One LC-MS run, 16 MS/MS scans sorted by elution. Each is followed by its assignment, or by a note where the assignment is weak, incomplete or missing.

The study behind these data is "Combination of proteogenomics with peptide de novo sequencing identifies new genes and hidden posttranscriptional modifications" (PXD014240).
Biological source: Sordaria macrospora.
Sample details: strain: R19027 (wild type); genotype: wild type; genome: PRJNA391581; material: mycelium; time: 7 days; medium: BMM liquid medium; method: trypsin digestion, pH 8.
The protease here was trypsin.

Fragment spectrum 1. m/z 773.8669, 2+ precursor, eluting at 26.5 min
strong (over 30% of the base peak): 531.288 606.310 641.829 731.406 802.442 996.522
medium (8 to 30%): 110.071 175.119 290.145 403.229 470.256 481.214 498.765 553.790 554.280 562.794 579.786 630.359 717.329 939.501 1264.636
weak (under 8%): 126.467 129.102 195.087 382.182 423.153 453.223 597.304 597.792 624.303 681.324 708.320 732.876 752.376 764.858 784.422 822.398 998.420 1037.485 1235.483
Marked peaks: y12^2 = 641.829 | y11^2 = 606.310 | y9 = 996.522 | y7 = 802.442 | y6 = 731.406 | y4 = 531.288 | y12-H2O = 1264.636 | y1 = 175.119 | y9^2 = 498.765 | y13^2 = 717.329 | y2 = 290.145 | y5 = 630.359 | y8 = 939.501 | y3 = 403.229 | y10-NH3^2 = 554.280 | y10-H2O^2 = 553.790 | y8^2 = 470.256 | y10^2 = 562.794 | Imm-H = 110.071 | y11-H2O^2 = 597.304 | internal GH = 195.087 | y13-H2O^2 = 708.320 | y11-NH3^2 = 597.792 | prec-H2O^2 = 764.858 | b4 = 423.153
Interpretation: LC[Trioxidation]ASQGHATVQIDR (good)
Modifications: trioxidation on C2 | Molecular formula: C61H103N21O24S | Calculated monoisotopic mass: 1545.7206 Da | Explained intensity: 90% | Protein's organism: Sordaria macrospora | Observed mass: 1545.719 Da | Residues the ladder does not order: none

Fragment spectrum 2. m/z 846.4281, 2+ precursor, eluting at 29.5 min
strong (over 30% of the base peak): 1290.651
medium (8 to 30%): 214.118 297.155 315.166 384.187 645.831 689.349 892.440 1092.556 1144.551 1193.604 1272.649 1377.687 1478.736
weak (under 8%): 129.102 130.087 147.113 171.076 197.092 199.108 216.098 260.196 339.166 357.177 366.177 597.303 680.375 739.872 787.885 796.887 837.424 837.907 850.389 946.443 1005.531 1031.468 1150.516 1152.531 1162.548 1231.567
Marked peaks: y11 = 1290.651 | y11^2 = 645.831 | b2 = 214.118 | y9 = 1092.556 | y12 = 1377.687 | y10 = 1193.604 | b4-H2O = 384.187 | y12^2 = 689.349 | b3 = 315.166 | y13 = 1478.736 | b3-H2O = 297.155 | y7 = 892.440 | y11-H2O = 1272.649 | y8 = 1005.531 | y1 = 147.113 | y13^2 = 739.872 | y1-H2O = 129.102 | prec-H2O^2 = 837.424 | internal NT = 216.098 | b2-NH3 = 197.092 | y2 = 260.196 | y14^2 = 796.887 | y1-NH3 = 130.087 | internal PT = 199.108 | y10^2 = 597.303 | y14-H2O^2 = 787.885 | prec-NH3^2 = 837.907
Interpretation: VNTSPTSIDD[Dehydrated]KEYLK (tentative); else VNTSPTSID[Dehydrated]DKEYLK (tentative); else VNTSPTSIDDKE[Dehydrated]YLK (speculative)
Protein's organism: Sordaria macrospora | Observed mass: 1690.842 Da

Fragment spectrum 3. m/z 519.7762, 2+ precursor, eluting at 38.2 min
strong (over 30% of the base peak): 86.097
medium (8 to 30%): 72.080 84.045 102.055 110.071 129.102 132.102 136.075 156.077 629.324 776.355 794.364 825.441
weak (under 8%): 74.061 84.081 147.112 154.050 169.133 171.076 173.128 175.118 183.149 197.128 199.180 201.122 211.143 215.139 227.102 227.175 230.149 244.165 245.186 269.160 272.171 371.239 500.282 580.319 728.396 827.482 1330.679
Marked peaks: Imm-L/I = 86.097 | y1 = 132.102 | Imm-Y = 136.075 | Imm-Q-NH3 = 84.045 | b7 = 794.364 | b7-H2O = 776.355 | Imm-K-NH3 = 84.081 | internal SI-CO = 173.128 | y2 = 245.186 | internal SI = 201.122 | a1 = 74.061 | b2 = 230.149 | y2-H2O = 227.175
Interpretation: TKQDYASIL (tentative)
Observed mass: 1037.538 Da

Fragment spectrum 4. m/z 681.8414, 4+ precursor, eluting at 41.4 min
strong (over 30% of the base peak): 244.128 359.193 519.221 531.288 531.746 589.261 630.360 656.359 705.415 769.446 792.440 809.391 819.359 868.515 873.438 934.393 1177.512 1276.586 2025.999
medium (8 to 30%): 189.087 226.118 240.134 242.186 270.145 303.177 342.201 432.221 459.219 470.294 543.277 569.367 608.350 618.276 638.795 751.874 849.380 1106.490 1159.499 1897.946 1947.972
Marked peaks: y5 = 630.360 | y4 = 531.288 | y2 = 303.177 | y3 = 432.221 | y18 = 1947.972
Interpretation: TQAGYNAAVAANPHTVN[Deamidated]GENIVVEQR (speculative); else TSVSAESLKPVTDNSDNWSPPVHQK via the M+1 peak (speculative); else TQAGYNAAVAANPHTVNGENIVVEQR via the M+1 peak (speculative); else TQAGYN[Deamidated]AAVAANPHTVNGENIVVEQR (speculative)
Observed mass: 2723.336 Da

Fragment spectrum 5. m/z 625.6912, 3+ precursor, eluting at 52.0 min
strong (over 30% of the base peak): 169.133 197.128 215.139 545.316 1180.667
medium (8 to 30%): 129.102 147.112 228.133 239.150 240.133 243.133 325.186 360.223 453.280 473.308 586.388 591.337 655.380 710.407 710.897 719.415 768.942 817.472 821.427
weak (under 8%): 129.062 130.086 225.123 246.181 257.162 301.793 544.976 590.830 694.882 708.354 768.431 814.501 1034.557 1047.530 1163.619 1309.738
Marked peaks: y11 = 1180.667 | a2 = 215.139 | internal PV-CO = 169.133 | internal PV = 197.128 | y1-H2O = 129.102 | internal PVQ = 325.186 | internal PVQK = 453.280 | y5 = 586.388 | b2 = 243.133 | y1 = 147.112 | y3 = 360.223 | internal VQ = 228.133 | y4 = 473.308 | y2 = 246.181 | internal QK = 257.162 | y14^2 = 768.431 | y15^3 = 544.976 | y11^2 = 590.830 | b2-H2O = 225.123 | y1-NH3 = 130.086 | y7 = 814.501 | y11-NH3 = 1163.619
Interpretation: Q[Deamidated]IPVQKPGPDEVLINVK (good); else QIPVQ[Deamidated]KPGPDEVLINVK (speculative)
Modifications: deamidation on Q1 | Molecular formula: C85H143N21O26 | Calculated monoisotopic mass: 1874.0513 Da | Explained intensity: 64% | Protein's organism: Sordaria macrospora | Observed mass: 1874.052 Da | Residues the ladder does not order: Q1-I2, V4-K6, P7-D10, E11-V12

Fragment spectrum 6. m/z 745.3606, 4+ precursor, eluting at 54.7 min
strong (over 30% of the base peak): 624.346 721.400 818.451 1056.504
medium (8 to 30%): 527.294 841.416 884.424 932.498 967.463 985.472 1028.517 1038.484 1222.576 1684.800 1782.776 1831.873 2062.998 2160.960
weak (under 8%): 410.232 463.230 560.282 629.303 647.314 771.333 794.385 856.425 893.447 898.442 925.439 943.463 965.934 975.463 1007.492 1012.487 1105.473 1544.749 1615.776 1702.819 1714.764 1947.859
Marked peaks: y8 = 818.451 | y7 = 721.400 | b10 = 1056.504 | y6 = 624.346 | b12-H3PO4 = 1222.576 | b21-H3PO4 = 2062.998 | b9-H2O = 967.463 | a10 = 1028.517 | b18-H2O = 1782.776 | y9 = 932.498 | y5 = 527.294 | b9 = 985.472 | b21 = 2160.960 | b8 = 884.424 | b10-H2O = 1038.484 | b19 = 1947.859 | b17-H3PO4 = 1615.776 | a8 = 856.425 | b16-H3PO4 = 1544.749 | b7 = 771.333 | b19-H3PO4^2 = 925.439 | b18-H3PO4 = 1702.819
Interpretation: HRDSTSSITAPS[Phospho]PPGAASFVNPPPPSPAR (good)
Modifications: phosphorylation on S12 | Molecular formula: C126H197N38O44P | Calculated monoisotopic mass: 2977.4083 Da | Explained intensity: 82% | Protein's organism: Sordaria macrospora | Observed mass: 2977.413 Da | Residues the ladder does not order: H1-S7, P11-F19, P25-R29

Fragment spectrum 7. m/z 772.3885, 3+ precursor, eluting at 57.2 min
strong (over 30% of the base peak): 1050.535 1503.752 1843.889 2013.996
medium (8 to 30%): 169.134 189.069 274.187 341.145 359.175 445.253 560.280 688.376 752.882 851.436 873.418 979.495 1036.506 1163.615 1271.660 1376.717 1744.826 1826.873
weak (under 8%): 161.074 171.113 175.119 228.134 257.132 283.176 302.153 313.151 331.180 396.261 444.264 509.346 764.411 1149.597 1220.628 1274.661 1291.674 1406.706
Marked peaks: y17 = 1843.889 | y19 = 2013.996 | y13 = 1503.752 | y9 = 1050.535 | y8 = 979.495 | y16 = 1744.826 | b4 = 359.175 | y4 = 445.253 | b2 = 189.069 | y10 = 1163.615 | internal PDQ = 341.145 | y7 = 851.436 | y6 = 688.376 | y17-NH3 = 1826.873 | y5 = 560.280 | y11 = 1291.674 | a2 = 161.074 | y11-NH3 = 1274.661 | y1 = 175.119 | internal IG = 171.113 | a4 = 331.180 | b3 = 302.153 | y12 = 1406.706
Interpretation: GMIGIVN[Ammonia-loss]GSPDQLAQYKDQAAR (fair)
Observed mass: 2314.144 Da

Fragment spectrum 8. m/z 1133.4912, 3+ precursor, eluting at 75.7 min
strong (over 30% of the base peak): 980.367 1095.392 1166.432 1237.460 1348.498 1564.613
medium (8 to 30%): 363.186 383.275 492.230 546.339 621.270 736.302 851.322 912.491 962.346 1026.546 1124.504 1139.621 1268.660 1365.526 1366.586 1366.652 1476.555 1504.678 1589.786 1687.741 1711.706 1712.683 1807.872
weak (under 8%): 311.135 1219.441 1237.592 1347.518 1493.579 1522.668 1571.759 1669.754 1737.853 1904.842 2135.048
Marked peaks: y10 = 1166.432 | y11 = 1237.460 | y9 = 1095.392 | y12-NH3 = 1348.498 | y14 = 1564.613 | y8 = 980.367 | b11-H3PO4 = 1268.660 | y13-NH3 = 1476.555 | y6 = 736.302 | b4 = 546.339 | y3 = 363.186 | y7 = 851.322 | y12 = 1365.526 | y4 = 492.230 | b14-H3PO4 = 1589.786 | b10-H3PO4 = 1139.621 | y5 = 621.270 | b3 = 383.275 | b9 = 1124.504 | b16-H3PO4 = 1807.872 | y8-H2O = 962.346 | y15 = 1711.706 | b11 = 1366.652 | b8-H3PO4 = 912.491 | b14 = 1687.741 | b9-H3PO4 = 1026.546 | b19-H3PO4 = 2135.048 | y11-H2O = 1219.441 | y5^2 = 311.135 | b10 = 1237.592 | y13 = 1493.579 | y12-H2O = 1347.518 | b13-H2O = 1522.668 | b14-H2O = 1669.754
Interpretation: LIRYPS[Phospho]AENLESSFFAQQAADEDDEESEK (good)
Modifications: phosphorylation on S6 | Molecular formula: C142H213N36O59P | Calculated monoisotopic mass: 3397.4511 Da | Explained intensity: 93% | Protein's organism: Sordaria macrospora | Observed mass: 3397.452 Da | Residues the ladder does not order: L1-R3, P5-N9, S12-F14, S27-K29

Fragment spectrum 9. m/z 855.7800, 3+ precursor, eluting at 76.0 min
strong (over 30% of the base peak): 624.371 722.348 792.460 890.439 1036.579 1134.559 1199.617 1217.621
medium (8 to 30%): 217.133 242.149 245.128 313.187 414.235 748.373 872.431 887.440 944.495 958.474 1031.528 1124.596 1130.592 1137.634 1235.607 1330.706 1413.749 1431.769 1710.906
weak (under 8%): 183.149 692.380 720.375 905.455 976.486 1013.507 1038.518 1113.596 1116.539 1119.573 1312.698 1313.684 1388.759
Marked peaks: y8 = 890.439 | y10 = 1134.559 | y10-H3PO4 = 1036.579 | b14-H2O = 1199.617 | y8-H3PO4 = 792.460 | b14 = 1217.621 | y6-H3PO4 = 624.371 | y6 = 722.348 | b16 = 1431.769 | internal PF-CO = 217.133 | b9 = 748.373 | b16-H2O = 1413.749 | y11 = 1235.607 | b3 = 242.149 | b13 = 1130.592 | internal PF = 245.128 | b15 = 1330.706 | b12 = 1031.528 | b11 = 944.495 | y8-H2O = 872.431 | y4-H3PO4 = 414.235 | b4 = 313.187 | y11-H3PO4 = 1137.634 | y10-H2O = 1116.539 | y23-H3PO4^2 = 1113.596 | b15-H2O = 1312.698 | b12-H2O = 1013.507 | a9 = 720.375
Interpretation: AGLAGGPSHPVSVSITPFPAPLS[Phospho]PTK (fair); else AGLAGGPSHPVSVSITPFPAPLSPT[Phospho]K (speculative)
Protein's organism: Sordaria macrospora | Observed mass: 2564.318 Da

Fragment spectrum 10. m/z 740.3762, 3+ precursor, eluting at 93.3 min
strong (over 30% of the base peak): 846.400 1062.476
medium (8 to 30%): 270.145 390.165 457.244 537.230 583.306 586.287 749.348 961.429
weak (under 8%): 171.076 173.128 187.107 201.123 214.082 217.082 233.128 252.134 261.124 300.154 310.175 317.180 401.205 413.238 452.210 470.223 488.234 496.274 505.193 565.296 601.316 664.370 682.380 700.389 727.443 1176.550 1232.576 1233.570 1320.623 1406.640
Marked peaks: y6 = 846.400 | y8 = 1062.476 | y3 = 457.244 | y7 = 961.429 | internal PYE = 390.165 | b3-H2O = 270.145 | y4 = 586.287 | internal PYEF = 537.230 | y5 = 749.348 | y2 = 310.175 | internal PY = 261.124 | internal PY-CO = 233.128 | y10 iso1 = 1233.570 | internal TV = 201.123 | b2 = 187.107 | y12 = 1406.640 | internal TV-CO = 173.128 | b7 = 700.389 | y10 = 1232.576 | internal VEA = 300.154 | b7-H2O = 682.380 | internal TD = 217.082 | internal VEAL = 413.238 | internal DPYE = 505.193 | internal TVEA = 401.205
Interpretation: VSTVEALLSSGITDPYEFYK (firm)
Modifications: none | Molecular formula: C102H155N21O34 | Calculated monoisotopic mass: 2218.1045 Da | Explained intensity: 81% | Protein's organism: Sordaria macrospora | Observed mass: 2218.107 Da | Residues the ladder does not order: V1-S2, T3-L7, G11-I12, Y19-K20

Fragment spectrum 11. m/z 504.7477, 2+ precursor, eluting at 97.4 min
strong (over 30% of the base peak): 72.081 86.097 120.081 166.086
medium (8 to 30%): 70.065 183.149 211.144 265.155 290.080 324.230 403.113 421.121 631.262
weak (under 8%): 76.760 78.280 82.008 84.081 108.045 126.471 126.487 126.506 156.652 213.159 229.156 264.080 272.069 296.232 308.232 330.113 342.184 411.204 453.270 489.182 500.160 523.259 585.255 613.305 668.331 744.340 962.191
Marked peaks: Imm-V = 72.081 | y1 = 166.086 | Imm-L/I = 86.097 | Imm-F = 120.081 | y2 = 265.155 | internal PL = 211.144 | b5 = 631.262 | b2 = 290.080 | Imm-P = 70.065 | internal PL-CO = 183.149 | internal PLI = 324.230 | b3 = 421.121 | b3-H2O = 403.113 | b4-H2O = 500.160 | internal MPL = 342.184 | b2-H2O = 272.069 | b6 = 744.340 | internal IV = 213.159
Interpretation: EC[Carbamidomethyl]MPLIVF (firm)
Modifications: carbamidomethylation on C2 | Molecular formula: C46H73N9O12S2 | Calculated monoisotopic mass: 1007.4820 Da | Explained intensity: 86% | Protein's organism: Sordaria macrospora | Observed mass: 1007.481 Da | Residues the ladder does not order: E1-C2, P4-L5

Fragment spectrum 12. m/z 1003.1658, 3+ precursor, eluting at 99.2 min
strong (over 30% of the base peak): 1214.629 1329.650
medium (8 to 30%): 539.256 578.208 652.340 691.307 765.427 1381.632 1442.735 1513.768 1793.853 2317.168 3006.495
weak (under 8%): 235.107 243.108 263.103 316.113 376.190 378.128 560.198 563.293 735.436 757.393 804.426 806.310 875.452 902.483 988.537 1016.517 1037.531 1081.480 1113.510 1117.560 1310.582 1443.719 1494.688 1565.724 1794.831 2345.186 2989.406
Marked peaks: y10 = 1214.629 | y11 = 1329.650 | y5 = 652.340 | y13 = 1513.768 | b12^2 = 691.307 | y12 = 1442.735 | y20 = 2317.168 | b16 = 1793.853 | b12 = 1381.632 | b5 = 578.208 | y4 = 539.256 | y6 = 765.427 | b3 = 378.128 | y7 = 902.483 | y9 = 1117.560 | y3 = 376.190 | b9 = 1081.480 | a2 = 235.107 | internal DEA = 316.113 | y8 = 1016.517 | b14 = 1565.724 | b13 = 1494.688 | y18^2 = 1037.531 | b11 = 1310.582 | b7 = 806.310 | b5-H2O = 560.198 | internal PTNHI = 563.293 | y13^2 = 757.393 | b20-NH3^2 = 1113.510 | b2 = 263.103
Interpretation: N[Deamidated]FDEAIDKFTQAIALDPTNHILYSNR (firm)
Modifications: deamidation on N1 | Molecular formula: C134H203N35O44 | Calculated monoisotopic mass: 3006.4723 Da | Explained intensity: 83% | Protein's organism: Sordaria macrospora | Observed mass: 3006.476 Da | Residues the ladder does not order: N1-F2, E4-A5, T10-Q11, S24-R26

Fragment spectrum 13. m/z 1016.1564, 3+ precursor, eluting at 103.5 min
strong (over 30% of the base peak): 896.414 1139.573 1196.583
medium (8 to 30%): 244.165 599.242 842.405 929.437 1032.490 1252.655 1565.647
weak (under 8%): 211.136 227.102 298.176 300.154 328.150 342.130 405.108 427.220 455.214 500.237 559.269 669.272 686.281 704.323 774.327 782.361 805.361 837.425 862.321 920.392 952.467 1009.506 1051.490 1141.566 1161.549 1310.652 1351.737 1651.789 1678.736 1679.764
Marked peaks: y10 = 1196.583 | b9-NH3 = 1051.490 | y8 = 952.467 | y7 = 837.425
Interpretation: TTC[Carbamidomethyl]NLTTYLPETPEDIPFDVEDLSFK via the M+1 peak (tentative)
Observed mass: 3045.447 Da (M+1 peak)

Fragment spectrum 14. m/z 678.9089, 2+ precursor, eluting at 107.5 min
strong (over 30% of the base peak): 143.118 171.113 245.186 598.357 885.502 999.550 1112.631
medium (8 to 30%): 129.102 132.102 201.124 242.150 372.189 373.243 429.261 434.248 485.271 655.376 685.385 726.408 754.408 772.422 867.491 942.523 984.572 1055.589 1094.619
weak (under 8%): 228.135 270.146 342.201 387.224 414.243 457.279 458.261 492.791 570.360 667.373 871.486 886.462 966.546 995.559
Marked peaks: b12 = 1112.631 | b9 = 885.502 | b6 = 598.357 | internal VA = 171.113 | internal VA-CO = 143.118 | y2 = 245.186 | b10 = 984.572 | internal AGL = 242.150 | b8 = 772.422 | b5 = 485.271 | y1 = 132.102 | b9-H2O = 867.491 | b4 = 372.189 | y4 = 373.243 | b8-H2O = 754.408 | b7 = 685.385 | internal IS = 201.124 | b9-H2O^2 = 434.248 | b12-H2O = 1094.619 | internal SSLV = 387.224 | a6 = 570.360 | b10^2 = 492.791 | a5 = 457.279 | internal DLI = 342.201 | internal VAG = 228.135 | b7-H2O = 667.373
Interpretation: AGKDLISSLVAGLL (firm)
Modifications: none | Molecular formula: C61H109N15O19 | Calculated monoisotopic mass: 1355.8024 Da | Explained intensity: 80% | Protein's organism: Sordaria macrospora | Observed mass: 1355.803 Da | Residues the ladder does not order: A1-D4, A11-G12

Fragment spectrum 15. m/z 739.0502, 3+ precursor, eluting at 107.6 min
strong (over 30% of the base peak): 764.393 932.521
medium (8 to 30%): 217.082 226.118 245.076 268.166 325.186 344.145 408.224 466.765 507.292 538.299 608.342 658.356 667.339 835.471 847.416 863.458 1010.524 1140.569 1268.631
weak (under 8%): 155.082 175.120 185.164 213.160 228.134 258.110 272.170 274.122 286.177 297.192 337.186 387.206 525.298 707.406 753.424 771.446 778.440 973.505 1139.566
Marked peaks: y6 = 764.393 | b2 = 245.076 | b3 = 344.145 | a2 = 217.082 | y7 = 863.458 | y4 = 538.299 | y9 iso1 = 1140.569 | y8 = 1010.524 | b7 = 847.416 | y5 = 667.339 | internal LN = 228.134 | internal QE = 258.110 | y1 = 175.120 | y9 = 1139.566 | internal LV-CO = 185.164 | internal LV = 213.160
Interpretation: DEVYLNLVQEFVPETVYR via the M+2 peak (good)
Modifications: none | Molecular formula: C102H153N23O32 | Calculated monoisotopic mass: 2212.1052 Da | Explained intensity: 47% | Protein's organism: Sordaria macrospora | Observed mass: 2214.129 Da (M+2 peak) | Residues the ladder does not order: D1-E2, Y4-L7, V8-Q9, T15-Y17

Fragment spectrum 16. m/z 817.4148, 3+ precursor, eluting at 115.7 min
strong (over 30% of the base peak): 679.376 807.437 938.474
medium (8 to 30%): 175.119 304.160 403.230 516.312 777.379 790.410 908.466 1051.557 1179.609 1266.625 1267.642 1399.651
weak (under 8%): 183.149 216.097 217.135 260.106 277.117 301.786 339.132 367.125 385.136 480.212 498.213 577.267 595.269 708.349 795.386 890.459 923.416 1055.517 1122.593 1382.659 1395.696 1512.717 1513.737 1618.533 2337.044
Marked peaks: y7 = 938.474 | y6 = 807.437 | y5 = 679.376 | y8 = 1051.557 | y3 = 403.230 | y4 = 516.312 | y10 = 1179.609 | b9 = 908.466 | y1 = 175.119 | b14 = 1399.651 | y6-NH3 = 790.410 | y2 = 304.160 | b8-H2O = 777.379 | internal FE = 277.117 | y12 = 1395.696 | b8 = 795.386 | b7 = 708.349 | internal SGA = 216.097 | y9 = 1122.593 | internal MQ = 260.106 | b5 = 498.213 | internal ED[Dehydrated]GT = 385.136 | b5-H2O = 480.212 | b6 = 595.269 | b9-H2O = 890.459 | b6-H2O = 577.267
Interpretation: LED[Dehydrated]GTPISLFESGAIMQYLVER (fair); else LEDGT[Dehydrated]PISLFESGAIMQYLVER (speculative); else LE[Dehydrated]DGTPISLFESGAIMQYLVER (speculative)
Protein's organism: Sordaria macrospora | Observed mass: 2449.223 Da